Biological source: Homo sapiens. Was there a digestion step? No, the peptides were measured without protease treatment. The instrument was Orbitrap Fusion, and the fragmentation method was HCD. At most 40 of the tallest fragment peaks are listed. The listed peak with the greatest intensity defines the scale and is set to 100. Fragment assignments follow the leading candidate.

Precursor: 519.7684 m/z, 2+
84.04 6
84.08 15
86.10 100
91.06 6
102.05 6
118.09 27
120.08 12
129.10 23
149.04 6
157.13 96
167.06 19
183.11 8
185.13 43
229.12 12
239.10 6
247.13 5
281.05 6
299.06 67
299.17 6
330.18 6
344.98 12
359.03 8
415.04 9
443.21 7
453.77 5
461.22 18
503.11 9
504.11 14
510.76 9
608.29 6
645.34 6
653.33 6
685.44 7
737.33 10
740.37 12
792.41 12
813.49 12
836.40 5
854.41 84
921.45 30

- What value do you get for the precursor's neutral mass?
  1037.522 Da = 2 × (m/z − 1.00728).

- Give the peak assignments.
  118.09 → y1 +V
247.13 → y2 +E
653.33 → y5 +KMF
740.37 → y6 +S
854.41 → y7 +N
185.13 → b2 +AI
299.17 → b3 +N
645.34 → b6 +SKM
792.41 → b7 +F
921.45 → b8 +E
461.22 → b8++
229.12 → y2-H2O
836.40 → y7-H2O
157.13 → a2
510.76 → precursor-H2O++
330.18 → internal NSK
84.04 → immonium E-H2O
84.08 → immonium K-NH3
86.10 → immonium L/I
102.05 → immonium E
120.08 → immonium F

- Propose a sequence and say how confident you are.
  AINSKMFEV
Chance of being right: 0.99
Alternative assignments: none

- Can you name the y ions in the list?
  y1, y2, y5, y6 and y7.

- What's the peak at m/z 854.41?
  For m/z 854.41, the assignment is y7: the last 7 residues (NSKMFEV), charge 1+.